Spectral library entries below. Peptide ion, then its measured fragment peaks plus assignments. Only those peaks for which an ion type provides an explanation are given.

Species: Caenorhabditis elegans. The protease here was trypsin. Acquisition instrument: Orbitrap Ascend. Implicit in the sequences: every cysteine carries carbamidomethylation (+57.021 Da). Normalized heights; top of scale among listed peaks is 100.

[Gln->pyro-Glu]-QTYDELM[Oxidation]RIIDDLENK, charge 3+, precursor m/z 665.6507
[129.102,17][y1-H2O] [136.076,100][imm Y]
[245.076,21][internal-DE] [261.155,28][y2]
[279.098,15][internal-YD] [491.177,26][b4]
[503.281,13][y4] [518.723,26][b8^2+]
[558.305,25][y9^2+] [618.309,17][y5]
[620.220,19][b5] [631.823,34][y10^2+]
[656.362,16][y11-CH4SO^2+] [688.366,45][y11^2+]
[733.337,83][y6] [752.886,31][y12^2+]
[810.399,45][y13^2+] [846.418,50][y7]
[1036.443,30][b8] [1149.523,27][b9]
Confidence: 99%